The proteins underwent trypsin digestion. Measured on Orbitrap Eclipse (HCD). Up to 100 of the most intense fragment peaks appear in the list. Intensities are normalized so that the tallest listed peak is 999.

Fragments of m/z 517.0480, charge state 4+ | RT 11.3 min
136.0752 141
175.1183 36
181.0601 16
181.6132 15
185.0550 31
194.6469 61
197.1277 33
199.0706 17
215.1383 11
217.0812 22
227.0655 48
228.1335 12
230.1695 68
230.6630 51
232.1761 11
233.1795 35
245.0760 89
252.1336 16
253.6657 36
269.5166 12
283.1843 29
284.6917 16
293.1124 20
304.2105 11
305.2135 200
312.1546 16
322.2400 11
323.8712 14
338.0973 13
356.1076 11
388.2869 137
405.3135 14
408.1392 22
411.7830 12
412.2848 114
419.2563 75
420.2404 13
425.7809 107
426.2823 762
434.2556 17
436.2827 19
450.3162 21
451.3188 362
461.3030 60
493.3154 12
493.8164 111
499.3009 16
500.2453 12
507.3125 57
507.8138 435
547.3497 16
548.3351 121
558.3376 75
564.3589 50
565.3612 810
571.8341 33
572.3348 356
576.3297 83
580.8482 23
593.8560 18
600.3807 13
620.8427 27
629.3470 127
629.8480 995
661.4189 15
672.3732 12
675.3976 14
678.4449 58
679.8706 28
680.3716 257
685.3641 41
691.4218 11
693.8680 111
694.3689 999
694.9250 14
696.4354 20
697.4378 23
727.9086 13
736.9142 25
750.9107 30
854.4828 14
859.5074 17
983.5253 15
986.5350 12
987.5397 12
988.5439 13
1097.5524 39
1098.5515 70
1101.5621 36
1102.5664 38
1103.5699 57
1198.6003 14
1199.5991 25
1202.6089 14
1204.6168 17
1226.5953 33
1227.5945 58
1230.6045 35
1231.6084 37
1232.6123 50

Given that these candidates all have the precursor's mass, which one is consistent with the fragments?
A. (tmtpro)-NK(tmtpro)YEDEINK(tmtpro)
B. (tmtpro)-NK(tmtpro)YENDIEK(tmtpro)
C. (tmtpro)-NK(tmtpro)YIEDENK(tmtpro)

Option A, (tmtpro)-NK(tmtpro)YEDEINK(tmtpro). Matches among the b and y ions: 11 for A, 6 for B and 8 for C.

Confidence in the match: 99%
Explained peaks: 136.0752 (Y immonium) | 217.0812 (internal-ED-CO) | 227.0655 (internal-ED-H2O) | 228.1335 (internal-IN) | 245.0760 (internal-ED) | 283.1843 (y2²⁺) | 293.1124 (internal-YE) | 305.2135 (whole tag) | 408.1392 (internal-YED) | 419.2563 (b1) | 426.2823 (b2²⁺) | 451.3188 (y1) | 499.3009 (b3-NH3²⁺) | 507.8138 (b3²⁺) | 547.3497 (y2-H2O) | 548.3351 (y2-NH3) | 565.3612 (y2) | 572.3348 (b4²⁺) | 620.8427 (b5-H2O²⁺) | 629.8480 (b5²⁺) | 661.4189 (y3-NH3) | 678.4449 (y3) | 685.3641 (b6-H2O²⁺) | 694.3689 (b6²⁺) | 750.9107 (b7²⁺)